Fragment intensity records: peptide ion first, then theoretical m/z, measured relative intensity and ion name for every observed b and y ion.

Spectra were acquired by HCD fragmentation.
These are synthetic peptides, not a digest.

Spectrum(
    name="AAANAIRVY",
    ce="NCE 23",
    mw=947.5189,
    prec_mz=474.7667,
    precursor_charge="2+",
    peakList=[
    (143.08,30,"b2"),
    (182.08,100,"y1"),
    (214.12,15,"b3"),
    (281.15,8,"y2"),
    (328.16,10,"b4"),
    (334.70,7,"b7^2+"),
    (368.21,4,"y6^2+"),
    (399.20,8,"b5"),
    (403.73,16,"y7^2+"),
    (437.25,22,"y3"),
    (439.25,6,"y8^2+"),
    (550.33,41,"y4"),
    (668.38,10,"b7"),
    (735.41,41,"y6"),
    (767.45,9,"b8"),
    (806.45,39,"y7"),
    (877.49,4,"y8")
]
)

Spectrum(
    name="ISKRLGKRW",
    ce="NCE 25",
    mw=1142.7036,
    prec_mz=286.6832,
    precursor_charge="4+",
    peakList=[
    (205.10,1,"y1"),
    (273.66,1,"y4^2+"),
    (315.20,4,"y7^3+"),
    (330.20,2,"y5^2+"),
    (344.21,100,"y8^3+"),
    (361.20,2,"y2"),
    (408.25,11,"y6^2+"),
    (472.30,13,"y7^2+"),
    (489.29,1,"y3"),
    (546.31,3,"y4"),
    (659.40,1,"y5")
]
)

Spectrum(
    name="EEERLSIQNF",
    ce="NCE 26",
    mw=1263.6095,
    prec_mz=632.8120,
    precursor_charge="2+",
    peakList=[
    (166.09,31,"y1"),
    (259.09,6,"b2"),
    (280.13,54,"y2"),
    (408.19,13,"y3"),
    (493.25,7,"b8^2+"),
    (544.24,7,"b4"),
    (550.27,13,"b9^2+"),
    (657.32,10,"b5"),
    (744.35,20,"b6"),
    (857.44,58,"b7"),
    (985.49,100,"b8"),
    (1006.53,7,"y8"),
    (1099.54,13,"b9")
]
)

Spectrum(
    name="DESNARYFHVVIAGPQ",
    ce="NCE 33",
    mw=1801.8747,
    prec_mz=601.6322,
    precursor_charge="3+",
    peakList=[
    (147.08,16,"y1"),
    (244.13,42,"y2"),
    (245.08,3,"b2"),
    (301.15,8,"y3"),
    (332.11,1,"b3"),
    (337.15,1,"b6^2+"),
    (372.19,1,"y4"),
    (418.68,1,"b7^2+"),
    (485.27,1,"y5"),
    (492.21,1,"b8^2+"),
    (560.74,100,"b9^2+"),
    (584.34,1,"y6"),
    (610.28,92,"b10^2+"),
    (659.81,66,"b11^2+"),
    (673.29,1,"b6"),
    (716.35,16,"b12^2+"),
    (751.87,7,"b13^2+"),
    (780.38,12,"b14^2+"),
    (836.35,1,"b7"),
    (983.42,7,"b8"),
    (1120.48,3,"b9"),
    (1219.55,1,"b10")
]
)

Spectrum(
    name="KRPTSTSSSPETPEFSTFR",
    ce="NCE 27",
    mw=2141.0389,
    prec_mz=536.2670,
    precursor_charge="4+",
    peakList=[
    (175.12,6,"y1"),
    (285.20,2,"b2"),
    (322.19,3,"y2"),
    (329.17,4,"y5^2+"),
    (336.20,2,"b6^2+"),
    (379.71,2,"b7^2+"),
    (386.86,2,"b11^3+"),
    (420.55,8,"b12^3+"),
    (423.24,11,"y3"),
    (442.22,100,"y7^2+"),
    (452.90,2,"b13^3+"),
    (466.74,17,"b9^2+"),
    (492.74,12,"y8^2+"),
    (510.27,29,"y4"),
    (515.27,9,"b10^2+"),
    (544.93,1,"b15^3+"),
    (579.79,70,"b11^2+"),
    (605.79,2,"y10^2+"),
    (630.31,64,"b12^2+"),
    (657.34,45,"y5"),
    (671.38,2,"b6"),
    (743.36,24,"b14^2+"),
    (786.38,20,"y6"),
    (845.45,6,"b8"),
    (883.43,45,"y7"),
    (932.48,8,"b9"),
    (984.47,5,"b18^2+"),
    (984.48,5,"y8"),
    (1158.57,1,"b11")
]
)